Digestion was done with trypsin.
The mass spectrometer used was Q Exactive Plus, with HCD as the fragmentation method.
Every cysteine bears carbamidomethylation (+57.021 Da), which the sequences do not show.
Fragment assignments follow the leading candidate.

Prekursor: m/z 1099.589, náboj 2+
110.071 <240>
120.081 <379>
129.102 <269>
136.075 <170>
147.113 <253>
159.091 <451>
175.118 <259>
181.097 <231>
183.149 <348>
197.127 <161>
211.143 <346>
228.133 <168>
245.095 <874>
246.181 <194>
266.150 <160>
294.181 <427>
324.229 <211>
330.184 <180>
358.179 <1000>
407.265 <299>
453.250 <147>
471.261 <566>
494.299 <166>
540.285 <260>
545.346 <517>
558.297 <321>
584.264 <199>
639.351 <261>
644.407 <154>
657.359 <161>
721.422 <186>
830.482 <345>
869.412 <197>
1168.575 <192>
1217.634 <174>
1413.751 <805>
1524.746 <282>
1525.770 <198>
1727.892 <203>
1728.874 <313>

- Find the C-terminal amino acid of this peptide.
  That is lysine (K).

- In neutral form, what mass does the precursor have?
  Evaluating 2 × (m/z − 1.00728) gives 2197.163 Da.

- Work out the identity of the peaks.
  147.113 -> y1+ +K | 246.181 -> y2+ +V | 545.346 -> y4+ +WL | 644.407 -> y5+ +V | 830.482 -> y6+ +W | 1217.634 -> y10+ | 1413.751 -> y12+ +PV | 1727.892 -> y15+ +SVQ | 245.095 -> b2+ +M[Oxidation]P | 358.179 -> b3+ +L | 471.261 -> b4+ +L | 558.297 -> b5+ +S | 657.359 -> b6+ +V | 129.102 -> y1-H2O+ | 181.097 -> b2-CH4SO+ | 294.181 -> b3-CH4SO+ | 407.265 -> b4-CH4SO+ | 453.250 -> b4-H2O+ | 494.299 -> b5-CH4SO+ | 540.285 -> b5-H2O+ | 639.351 -> b6-H2O+ | 721.422 -> b7-CH4SO+ | 330.184 -> a3+ | 183.149 -> int(PL-CO) | 197.127 -> int(PV) | 211.143 -> int(PL) | 228.133 -> int(VQ) | 324.229 -> int(PLL) | 584.264 -> int(PVSNAD) | 159.091 -> W immonium

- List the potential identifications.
  - M[Oxidation]PLLSVQPVSNADWVWLVK, 99%

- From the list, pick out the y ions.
  y1, y2, y4, y5, y6, y10, y12 and y15.